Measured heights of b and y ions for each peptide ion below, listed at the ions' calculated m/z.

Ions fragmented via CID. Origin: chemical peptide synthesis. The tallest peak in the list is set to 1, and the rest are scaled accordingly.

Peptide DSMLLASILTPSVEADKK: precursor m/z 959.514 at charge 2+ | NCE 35
[275.21, 0.020](y2) [334.11, 0.025](b3) [390.23, 0.014](y3) [447.19, 0.067](b4) [461.27, 0.030](y4) [544.30, 0.012](y10++) [560.27, 0.062](b5) [590.31, 0.056](y5) [631.31, 0.110](b6) [644.36, 0.023](y12++)
[679.88, 0.063](y13++) [689.38, 0.034](y6) [718.34, 0.098](b7) [736.42, 0.084](y14++) [776.41, 0.055](y7) [792.96, 0.080](y15++) [831.43, 0.111](b8) [858.48, 0.067](y16++) [873.47, 0.826](y8) [886.46, 0.060](b17++)
[902.00, 0.133](y17++) [944.51, 0.192](b9) [974.52, 0.660](y9) [1045.56, 0.132](b10) [1087.60, 1.000](y10) [1142.61, 0.015](b11) [1200.68, 0.264](y11) [1287.72, 0.529](y12) [1328.71, 0.047](b13) [1358.75, 0.384](y13)
[1457.76, 0.018](b14) [1471.84, 0.122](y14) [1528.79, 0.006](b15) [1584.92, 0.004](y15) [1643.82, 0.034](b16) [1715.96, 0.009](y16) [1771.91, 0.025](b17)

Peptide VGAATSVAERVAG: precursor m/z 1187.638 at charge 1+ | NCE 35
[400.22, 0.021](b5) [402.25, 0.387](y4) [487.25, 0.034](b6) [531.29, 0.058](y5) [586.32, 0.049](b7) [602.33, 0.087](y6) [657.36, 0.029](b8) [701.39, 0.125](y7) [786.40, 0.051](b9) [788.43, 0.188](y8)
[889.47, 0.141](y9) [942.50, 1.000](b10) [960.51, 0.185](y10) [1031.55, 0.210](y11) [1041.57, 0.241](b11) [1088.57, 0.056](y12) [1112.61, 0.561](b12)

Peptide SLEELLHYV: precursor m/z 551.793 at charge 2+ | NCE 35
[201.12, 0.457](b2) [266.15, 0.013](y4++) [281.15, 0.254](y2) [330.17, 0.168](b3) [387.21, 0.034](y6++) [411.72, 0.009](b7++) [418.21, 1.000](y3) [451.73, 0.445](y7++) [459.21, 0.171](b4) [493.25, 0.715](b8++)
[508.28, 0.353](y8++) [531.29, 0.702](y4) [572.29, 0.332](b5) [644.38, 0.166](y5) [685.38, 0.474](b6) [773.42, 0.448](y6) [822.44, 0.581](b7) [902.46, 0.905](y7) [985.50, 0.271](b8)

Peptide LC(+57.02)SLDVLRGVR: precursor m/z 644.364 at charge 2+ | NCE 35
[274.12, 0.133](b2) [274.19, 0.133](y2) [300.70, 0.013](y5++) [331.21, 0.143](y3) [350.23, 1.000](y6++) [361.15, 0.072](b3) [407.75, 0.056](y7++) [464.29, 0.047](y8++) [474.24, 0.068](b4) [479.26, 0.105](b8++)
[487.31, 0.039](y4) [507.77, 0.155](b9++) [507.81, 0.155](y9++) [557.31, 0.017](b10++) [587.82, 0.126](y10++) [589.27, 0.202](b5) [600.39, 0.073](y5) [688.33, 0.030](b6) [699.46, 0.414](y6) [801.42, 0.029](b7)
[814.49, 0.060](y7) [927.57, 0.024](y8) [957.52, 0.113](b8) [1014.54, 0.089](b9) [1014.61, 0.089](y9) [1113.61, 0.344](b10) [1174.64, 0.006](y10)

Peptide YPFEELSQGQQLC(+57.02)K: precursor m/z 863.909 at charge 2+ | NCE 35
[261.12, 0.025](b2) [307.14, 0.190](y2) [408.19, 0.060](b3) [420.23, 0.134](y3) [431.22, 0.016](y7++) [531.27, 0.123](y9++) [537.23, 0.135](b4) [548.29, 0.139](y4) [660.32, 0.020](y11++) [666.28, 0.170](b5)
[676.34, 0.094](y5) [733.37, 0.831](y6) [779.36, 0.283](b6) [782.38, 0.365](y13++) [866.39, 0.008](b7) [948.46, 1.000](y8) [994.45, 0.258](b8) [1051.47, 0.046](b9) [1061.54, 0.430](y9) [1179.53, 0.124](b10)
[1190.58, 0.413](y10) [1307.59, 0.121](b11) [1319.63, 0.269](y11) [1420.67, 0.151](b12) [1466.69, 0.238](y12) [1563.75, 0.032](y13) [1580.70, 0.090](b13)